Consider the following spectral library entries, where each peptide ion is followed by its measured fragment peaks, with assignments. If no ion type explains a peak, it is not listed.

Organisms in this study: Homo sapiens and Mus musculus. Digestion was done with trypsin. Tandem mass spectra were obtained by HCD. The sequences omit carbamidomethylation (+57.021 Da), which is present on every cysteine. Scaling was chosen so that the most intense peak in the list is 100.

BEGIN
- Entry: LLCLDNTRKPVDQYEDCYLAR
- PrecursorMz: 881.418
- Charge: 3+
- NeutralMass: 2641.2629
	133.043	56 (imm. C(cam))
	136.075	66 (imm. Y)
	175.119	31 (y1)
	244.092	13 (int DQ)
	246.157	14 (y2)
	292.129	12 (int QY)
	359.241	17 (y3)
	522.302	18 (y4)
	682.335	62 (y5)
	797.359	79 (y6)
	926.404	99 (y7)
	1014.485	34 (y16++)
	1063.485	17 (y17-NH3++)
	1072.003	67 (y17++)
	1089.471	67 (y8)
	1128.546	58 (y18++)
	1199.562	34 (y19-H2O++)
	1208.556	100 (y19++)
	1217.535	55 (y9)
	1265.093	26 (y20++)
	1265.594	52 (y20++ M+1)
	1332.552	27 (y10)
	1528.666	12 (y12)
END
P(correct): 0.90

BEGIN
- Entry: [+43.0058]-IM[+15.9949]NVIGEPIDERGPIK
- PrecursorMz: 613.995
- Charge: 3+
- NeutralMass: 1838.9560
	129.102	100 (a1)
	130.086	28 (y1-NH3)
	147.113	44 (y1)
	157.097	23 (b1)
	240.134	22 (b2-CH4SO)
	304.132	17 (b2)
	512.792	74 (y9++)
	605.821	28 (y11++)
	662.372	60 (y12++)
	699.414	18 (y6)
	814.437	18 (y7)
	842.443	16 (y15++)
	1024.578	64 (y9)
	1210.646	37 (y11)
END
P(correct): 0.85

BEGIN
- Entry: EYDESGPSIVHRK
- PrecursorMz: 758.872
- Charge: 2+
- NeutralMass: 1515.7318
	245.077	10 (int DE)
	265.119	33 (a2)
	275.105	16 (b2-H2O)
	303.213	12 (y2)
	390.131	21 (b3-H2O)
	440.273	18 (y3)
	447.277	7 (y8++)
	490.783	16 (y9++)
	539.341	31 (y4)
	555.307	20 (y10++)
	612.823	22 (y11++)
	676.814	8 (b12-H2O++)
	685.818	11 (b12++)
	694.351	11 (y12++)
	739.461	13 (y6)
	749.867	100 (prec-H2O++)
	750.358	13 (prec-NH3++)
	836.503	46 (y7)
	893.531	59 (y8)
	980.552	52 (y9)
	1109.609	18 (y10)
	1224.649	33 (y11)
END
P(correct): 0.99